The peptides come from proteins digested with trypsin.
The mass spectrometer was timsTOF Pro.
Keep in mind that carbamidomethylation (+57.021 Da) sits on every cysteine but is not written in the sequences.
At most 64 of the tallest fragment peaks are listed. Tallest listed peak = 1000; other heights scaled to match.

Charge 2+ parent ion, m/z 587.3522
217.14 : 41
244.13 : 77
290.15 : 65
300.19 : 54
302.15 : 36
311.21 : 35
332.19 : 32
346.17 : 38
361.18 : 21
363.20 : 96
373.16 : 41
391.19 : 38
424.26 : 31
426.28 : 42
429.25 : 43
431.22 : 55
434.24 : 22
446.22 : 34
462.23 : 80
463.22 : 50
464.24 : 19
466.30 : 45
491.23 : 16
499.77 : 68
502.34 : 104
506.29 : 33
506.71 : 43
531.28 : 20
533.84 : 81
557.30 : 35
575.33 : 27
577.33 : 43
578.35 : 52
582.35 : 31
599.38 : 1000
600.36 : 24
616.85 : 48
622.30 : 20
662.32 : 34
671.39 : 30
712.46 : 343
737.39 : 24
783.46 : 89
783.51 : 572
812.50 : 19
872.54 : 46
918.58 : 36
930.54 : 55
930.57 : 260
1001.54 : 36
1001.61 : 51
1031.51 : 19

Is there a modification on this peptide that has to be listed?
No, nothing to report.

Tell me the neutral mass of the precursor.
1172.690 Da [(m/z − 1.00728) × 2].

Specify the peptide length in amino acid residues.
Its length is 11 residues.

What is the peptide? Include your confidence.
  TAAFALPLLTR | 99%

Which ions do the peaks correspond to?
b3 = 244.13; int. FAL = 332.19; int. AAFA = 361.18; a4 = 363.20; b4 = 391.19; int. FALP = 429.25; a5 = 434.24; b5 = 462.23; y4 = 502.34; b6-H2O = 557.30; b6 = 575.33; prec-H2O^2+ = 578.35; y5-NH3 = 582.35; y5 = 599.38; y6 = 712.46; y7 = 783.51; y8 = 930.57; y9 = 1001.61